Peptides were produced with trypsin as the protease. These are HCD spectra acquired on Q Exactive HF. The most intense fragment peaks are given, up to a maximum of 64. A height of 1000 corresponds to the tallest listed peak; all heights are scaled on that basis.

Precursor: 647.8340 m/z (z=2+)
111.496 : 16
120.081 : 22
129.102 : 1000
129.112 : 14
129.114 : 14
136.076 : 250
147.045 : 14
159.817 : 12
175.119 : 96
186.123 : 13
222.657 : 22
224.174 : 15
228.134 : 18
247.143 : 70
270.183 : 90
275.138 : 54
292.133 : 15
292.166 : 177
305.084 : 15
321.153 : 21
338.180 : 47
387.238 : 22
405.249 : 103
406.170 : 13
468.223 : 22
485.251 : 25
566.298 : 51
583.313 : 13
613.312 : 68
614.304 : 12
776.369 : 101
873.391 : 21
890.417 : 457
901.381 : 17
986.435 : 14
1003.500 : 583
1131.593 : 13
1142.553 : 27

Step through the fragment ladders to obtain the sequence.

With a charge of 2+, the precursor at m/z 647.8340 amounts to 1293.653 Da as a neutral molecule.

From a start of water plus a proton (19.018), the y ions read from the C-terminal end:
y1 175.119: +156.101 = R
y2 338.180: +163.061 = Y
y3 485.251: +147.071 = F
y4 613.312: +128.061 = Q
y5 776.369: +163.057 = Y
y6 890.417: +114.048 = N
y7 1003.500: +113.083 = L/I
y8 1131.593: +128.093 = K
Beyond the last y ion, up to the whole peptide (MH+): 163.07 = Y

Here is the b series, read from the N-terminus and starting from a proton (1.007):
b2 292.166: +291.159 = a gap that may be K + Y (this step gives no order)
b3 405.249: +113.083 = L/I

YKINYQFYR, calculated mass 1293.651 Da, is the peptide that was matched. Note that the steps do not separate L from I.

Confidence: 0.99
Peak identities: {"120.081": "immonium F", "129.114": "immonium R", "136.076": "immonium Y", "175.119": "y1", "228.134": "int(IN)", "275.138": "b2-NH3", "292.166": "b2", "321.153": "y2-NH3", "338.180": "y2", "387.238": "b3-H2O", "405.249": "b3", "406.170": "int(NYQ)", "468.223": "y3-NH3", "485.251": "y3", "566.298": "y8++", "613.312": "y4", "776.369": "y5", "873.391": "y6-NH3", "890.417": "y6", "1003.500": "y7", "1131.593": "y8"}